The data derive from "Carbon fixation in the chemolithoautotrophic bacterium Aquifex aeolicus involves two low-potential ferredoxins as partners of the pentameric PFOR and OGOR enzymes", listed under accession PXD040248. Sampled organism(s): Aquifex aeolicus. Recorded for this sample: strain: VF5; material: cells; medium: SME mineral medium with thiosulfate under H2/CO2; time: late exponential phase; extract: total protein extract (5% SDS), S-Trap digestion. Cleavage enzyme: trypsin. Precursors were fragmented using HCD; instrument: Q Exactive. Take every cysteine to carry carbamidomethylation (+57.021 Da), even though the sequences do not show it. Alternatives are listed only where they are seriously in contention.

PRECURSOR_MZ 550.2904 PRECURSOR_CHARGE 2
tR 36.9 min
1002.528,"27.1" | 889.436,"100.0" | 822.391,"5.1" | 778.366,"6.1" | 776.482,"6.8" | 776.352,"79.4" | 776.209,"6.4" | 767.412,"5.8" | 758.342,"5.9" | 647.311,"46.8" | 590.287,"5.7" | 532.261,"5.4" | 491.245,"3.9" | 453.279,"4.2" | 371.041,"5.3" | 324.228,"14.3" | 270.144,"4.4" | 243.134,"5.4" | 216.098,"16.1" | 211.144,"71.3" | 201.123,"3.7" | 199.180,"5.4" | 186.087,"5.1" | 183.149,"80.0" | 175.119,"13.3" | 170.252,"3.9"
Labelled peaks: 175.119 [y_1]; 183.149 [a_2]; 211.144 [b_2]; 216.098 [int(GGT)]; 243.134 [int(IE)]; 324.228 [b_3]; 590.287 [y_5]; 647.311 [y_6]; 758.342 [y_7-18]; 776.352 [y_7]; 889.436 [y_8]; 1002.528 [y_9]
Putative peptide: PLIEGGTQER
Confidence: confident, 99%
Modifications: none | Chemical formula: C46H78N14O17 | Theoretical neutral mass: 1098.5669 Da | Explained intensity: 87% | Bond coverage: 6 of 9 | Neutral mass: 1098.566 Da | Order not fixed by the main ion series: G6-E9